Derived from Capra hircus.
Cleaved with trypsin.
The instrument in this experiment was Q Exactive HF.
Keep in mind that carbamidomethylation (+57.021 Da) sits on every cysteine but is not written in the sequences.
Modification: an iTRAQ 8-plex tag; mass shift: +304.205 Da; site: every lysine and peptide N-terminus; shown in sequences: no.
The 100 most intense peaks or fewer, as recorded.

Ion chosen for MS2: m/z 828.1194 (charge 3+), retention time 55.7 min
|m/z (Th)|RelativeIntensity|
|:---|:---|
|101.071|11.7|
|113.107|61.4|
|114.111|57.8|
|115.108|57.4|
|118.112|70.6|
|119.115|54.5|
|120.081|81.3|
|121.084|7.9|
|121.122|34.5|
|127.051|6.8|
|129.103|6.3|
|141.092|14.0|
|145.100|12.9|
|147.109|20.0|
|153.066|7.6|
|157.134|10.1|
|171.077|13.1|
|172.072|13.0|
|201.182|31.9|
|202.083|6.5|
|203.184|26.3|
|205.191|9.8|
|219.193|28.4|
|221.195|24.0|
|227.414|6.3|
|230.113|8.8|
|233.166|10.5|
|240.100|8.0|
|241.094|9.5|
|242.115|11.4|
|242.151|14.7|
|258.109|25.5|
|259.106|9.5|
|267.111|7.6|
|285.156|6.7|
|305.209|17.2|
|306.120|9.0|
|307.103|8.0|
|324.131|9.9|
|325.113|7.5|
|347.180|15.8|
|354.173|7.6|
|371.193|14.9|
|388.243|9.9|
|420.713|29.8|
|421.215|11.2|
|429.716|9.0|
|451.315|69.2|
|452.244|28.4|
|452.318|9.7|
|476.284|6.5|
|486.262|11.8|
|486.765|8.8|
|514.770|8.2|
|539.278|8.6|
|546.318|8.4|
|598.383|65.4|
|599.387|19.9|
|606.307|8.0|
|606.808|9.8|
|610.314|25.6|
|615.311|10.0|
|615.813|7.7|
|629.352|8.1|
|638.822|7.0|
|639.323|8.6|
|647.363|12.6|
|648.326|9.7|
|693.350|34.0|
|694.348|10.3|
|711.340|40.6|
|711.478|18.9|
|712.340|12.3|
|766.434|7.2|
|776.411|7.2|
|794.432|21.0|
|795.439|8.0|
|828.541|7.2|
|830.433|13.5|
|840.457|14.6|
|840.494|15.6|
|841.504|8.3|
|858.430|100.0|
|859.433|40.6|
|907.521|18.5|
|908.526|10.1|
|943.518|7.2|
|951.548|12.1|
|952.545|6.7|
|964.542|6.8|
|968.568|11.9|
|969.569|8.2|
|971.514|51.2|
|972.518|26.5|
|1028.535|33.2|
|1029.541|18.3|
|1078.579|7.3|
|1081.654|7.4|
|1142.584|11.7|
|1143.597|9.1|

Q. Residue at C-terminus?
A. The residue is lysine (K).

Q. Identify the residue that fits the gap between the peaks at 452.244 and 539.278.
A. The step is 87.034; serine (S) has residue mass 87.032 and matches it.

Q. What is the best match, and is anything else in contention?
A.
1. M(+15.99)SATFIGNSTAIQELFK: 95%

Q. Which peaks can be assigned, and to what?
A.
- y1, 451.315
- y2, 598.383
- y5, 968.568
- y6, 1081.654
- b1, 452.244
- b2, 539.278
- b3, 610.314
- b5, 858.430
- b6, 971.514
- b7, 1028.535
- b8, 1142.584
- y5-NH3, 951.548
- b3-CH4SO, 546.318
- b4-CH4SO, 647.363
- b4-H2O, 693.350
- b5-CH4SO, 794.432
- b6-CH4SO, 907.521
- b7-CH4SO, 964.542
- b8-CH4SO, 1078.579
- a5, 830.433
- a6, 943.518
- IGN internal, 285.156
- IQE internal, 371.193
- immonium Q, 101.071
- tag ion, 305.209
- reporter, 113.107
- reporter, 114.111
- reporter, 115.108
- reporter, 118.112
- reporter, 119.115
- reporter, 121.122
- y1+i, 452.318
- y2+i, 599.387
- b4-H2O+i, 694.348
- b5-CH4SO+i, 795.439
- b5+i, 859.433
- b6-CH4SO+i, 908.526
- y5-NH3+i, 952.545
- y5+i, 969.569
- b6+i, 972.518
- b7+i, 1029.541
- b8+i, 1143.597

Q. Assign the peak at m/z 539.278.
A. m/z 539.278 represents b2, namely the first 2 residues (MS), charge 1+.

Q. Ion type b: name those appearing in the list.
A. b1, b2, b3, b5, b6, b7 and b8.

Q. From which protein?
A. Tubulin beta chain (TUBB4B, A0A452FM11), residues 363 to 379 (shared; other genes: 4).